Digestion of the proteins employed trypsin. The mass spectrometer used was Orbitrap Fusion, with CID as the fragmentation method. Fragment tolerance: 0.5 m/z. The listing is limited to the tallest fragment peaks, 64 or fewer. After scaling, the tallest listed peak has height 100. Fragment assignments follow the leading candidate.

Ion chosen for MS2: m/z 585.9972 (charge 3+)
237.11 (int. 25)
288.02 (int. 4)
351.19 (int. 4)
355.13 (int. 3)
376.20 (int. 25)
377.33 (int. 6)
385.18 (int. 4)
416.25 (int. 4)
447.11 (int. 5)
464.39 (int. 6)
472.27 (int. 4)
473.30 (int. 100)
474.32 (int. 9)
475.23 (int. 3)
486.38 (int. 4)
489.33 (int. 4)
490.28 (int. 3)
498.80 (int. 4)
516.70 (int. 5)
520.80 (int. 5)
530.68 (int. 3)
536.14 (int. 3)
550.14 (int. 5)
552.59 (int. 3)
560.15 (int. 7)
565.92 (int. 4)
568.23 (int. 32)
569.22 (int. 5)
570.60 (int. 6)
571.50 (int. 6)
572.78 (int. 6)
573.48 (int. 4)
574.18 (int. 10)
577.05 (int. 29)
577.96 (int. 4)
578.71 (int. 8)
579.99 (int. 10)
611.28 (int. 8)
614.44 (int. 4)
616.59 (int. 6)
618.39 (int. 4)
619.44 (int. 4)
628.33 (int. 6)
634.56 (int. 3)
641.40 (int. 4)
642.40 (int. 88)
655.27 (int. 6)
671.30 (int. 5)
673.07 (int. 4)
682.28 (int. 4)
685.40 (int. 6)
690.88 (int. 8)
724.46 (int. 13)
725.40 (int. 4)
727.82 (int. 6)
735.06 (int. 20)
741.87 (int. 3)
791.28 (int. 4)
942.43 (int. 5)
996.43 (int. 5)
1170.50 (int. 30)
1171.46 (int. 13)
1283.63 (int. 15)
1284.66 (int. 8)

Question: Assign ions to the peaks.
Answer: [(237.11, "y2^2"), (288.02, "b2"), (351.19, "y4^2"), (376.20, "y1"), (377.33, "y1+i"), (385.18, "b3"), (473.30, "y2"), (474.32, "y2+i"), (516.70, "y7^2"), (568.23, "y3-H2O"), (569.22, "y3-H2O+i"), (573.48, "y8^2"), (579.99, "precursor-H2O^3"), (611.28, "b5"), (642.40, "b11^2"), (690.88, "b12^2"), (724.46, "b6"), (725.40, "b6+i"), (735.06, "y11^2"), (1170.50, "b10"), (1171.46, "b10+i"), (1283.63, "b11"), (1284.66, "b11+i")]

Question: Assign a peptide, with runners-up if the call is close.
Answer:
1. TWPLILDTDDLPK(tmt) [99%]

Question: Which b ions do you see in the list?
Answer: b2, b3, b5, b6, b10, b11 and b12.

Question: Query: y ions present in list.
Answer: y1, y2, y4, y7, y8 and y11.

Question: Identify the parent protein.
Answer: Disco-interacting protein 2 homolog C (DIP2C, Q9Y2E4), residues 1107 to 1119.

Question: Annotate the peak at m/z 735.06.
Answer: The peak at m/z 735.06 is y11^2: the last 11 residues (PLILDTDDLPK), charge 2+.